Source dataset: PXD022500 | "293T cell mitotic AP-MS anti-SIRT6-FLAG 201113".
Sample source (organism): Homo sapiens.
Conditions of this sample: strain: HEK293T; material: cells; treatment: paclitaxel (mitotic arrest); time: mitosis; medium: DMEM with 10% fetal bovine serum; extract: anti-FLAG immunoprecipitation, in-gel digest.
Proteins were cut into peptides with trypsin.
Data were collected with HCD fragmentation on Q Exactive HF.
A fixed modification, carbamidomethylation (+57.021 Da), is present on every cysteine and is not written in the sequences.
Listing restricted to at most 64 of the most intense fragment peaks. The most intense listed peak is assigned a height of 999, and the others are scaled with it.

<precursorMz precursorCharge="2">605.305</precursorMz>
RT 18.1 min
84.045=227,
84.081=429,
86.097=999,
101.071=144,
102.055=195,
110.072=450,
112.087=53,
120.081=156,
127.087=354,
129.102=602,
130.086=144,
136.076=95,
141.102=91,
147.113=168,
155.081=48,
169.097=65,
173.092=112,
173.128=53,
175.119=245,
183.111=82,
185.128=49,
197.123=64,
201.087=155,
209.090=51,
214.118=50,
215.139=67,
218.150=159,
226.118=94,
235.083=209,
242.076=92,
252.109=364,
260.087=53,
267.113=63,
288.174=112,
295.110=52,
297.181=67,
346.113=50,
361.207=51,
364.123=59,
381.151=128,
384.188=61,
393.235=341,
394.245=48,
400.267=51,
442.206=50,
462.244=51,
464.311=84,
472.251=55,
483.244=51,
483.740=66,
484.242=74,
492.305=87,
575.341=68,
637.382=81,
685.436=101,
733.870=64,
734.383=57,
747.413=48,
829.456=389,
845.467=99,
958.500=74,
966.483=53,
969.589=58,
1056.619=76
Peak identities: 84.045 Imm-E-H2O, 86.097 Imm-L/I, 102.055 Imm-E, 110.072 Imm-H, 112.087 Imm-R-NH3, 120.081 Imm-F, 175.119 y1, 235.083 b2-NH3, 252.109 b2, 364.123 b3-NH3, 381.151 b3, 384.188 y3-NH3, 472.251 y4, 829.456 y7, 958.500 y8
Rank 1: NHEPFIAPER
Estimated confidence: probable
Modified residues: none; Elemental formula: C54H80N16O16; Monoisotopic mass: 1208.5938 Da; Cleavages seen: 4 of 9; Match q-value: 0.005; Protein: BTB/POZ domain-containing protein KCTD20 (KCTD20, Q7Z5Y7)